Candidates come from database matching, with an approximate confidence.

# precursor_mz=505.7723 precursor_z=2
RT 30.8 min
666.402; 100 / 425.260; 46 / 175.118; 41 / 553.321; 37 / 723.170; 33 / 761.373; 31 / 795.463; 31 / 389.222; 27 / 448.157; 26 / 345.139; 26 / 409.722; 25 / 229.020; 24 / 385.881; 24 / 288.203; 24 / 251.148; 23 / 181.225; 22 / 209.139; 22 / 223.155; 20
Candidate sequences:
#1 TDQLQHIR (0.99)
Modifications: none
Molecular formula: C42H71N15O14
Explained intensity: 59%
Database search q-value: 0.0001
Measured neutral mass: 1009.530 Da
Stretches of unproven order: T1-Q3
Peak labels:
  175.118 y1
  288.203 y2
  425.260 y3
  553.321 y4
  666.402 y5
  345.139 b3
  389.222 y6-NH3++
  223.155 int(HI-CO)
  251.148 int(HI)

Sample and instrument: The sample was obtained from Pseudomonas aeruginosa PAO1. Recorded for this sample: material: cells; medium: M9 minimal medium; time: 16 h (mid-log phase). Digestion protease: trypsin. The data come from Q Exactive.